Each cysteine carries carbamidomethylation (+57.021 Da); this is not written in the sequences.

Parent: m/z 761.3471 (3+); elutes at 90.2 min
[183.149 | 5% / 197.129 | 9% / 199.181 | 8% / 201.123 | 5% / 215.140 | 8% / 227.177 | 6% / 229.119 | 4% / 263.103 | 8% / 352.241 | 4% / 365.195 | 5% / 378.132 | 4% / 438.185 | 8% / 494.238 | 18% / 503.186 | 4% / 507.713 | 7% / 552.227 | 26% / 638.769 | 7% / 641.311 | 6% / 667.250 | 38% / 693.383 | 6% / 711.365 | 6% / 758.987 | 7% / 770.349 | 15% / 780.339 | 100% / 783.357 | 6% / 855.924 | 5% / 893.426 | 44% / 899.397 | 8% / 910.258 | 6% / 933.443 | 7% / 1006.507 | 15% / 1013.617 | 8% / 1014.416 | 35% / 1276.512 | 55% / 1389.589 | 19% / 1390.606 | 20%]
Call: NLHEFEEDFDLIIDNCMK - 90%
Theoretical neutral mass: 2281.0031 Da | Share of listed intensity explained: 81% | Backbone bonds with an ion: 12 of 17 | Source protein: Bromodomain-containing protein 1 (BRD1, O95696) | Location: 623-640 | Protein's organism: Homo sapiens | Neutral mass: 2281.019 Da | Order not shown by the fragments: N1-H3, F9-D10, C16-K18
Identified fragments: 780.339 y_6, 1276.512 b_10, 893.426 y_7, 667.250 y_5, 1014.416 b_8, 552.227 y_4, 1389.589 b_11, 494.238 b_4, 1006.507 y_8, 770.349 b_6, 438.185 y_3, 899.397 b_7, 199.181 int LI-28, 263.103 int DF, 638.769 b_10^2, 507.713 b_8^2, 227.177 int LI, 641.311 b_5, 201.123 int DL-28, 365.195 b_3, 229.119 int DL, 378.132 int DFD

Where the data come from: The material is from Homo sapiens. Recorded for this sample: strain: U2OS; treatment: hydroxyurea; time: 24 h; extract: His10-SUMO-2 conjugate purification (denaturing). The digest was prepared with trypsin. Fragmentation was carried out by HCD.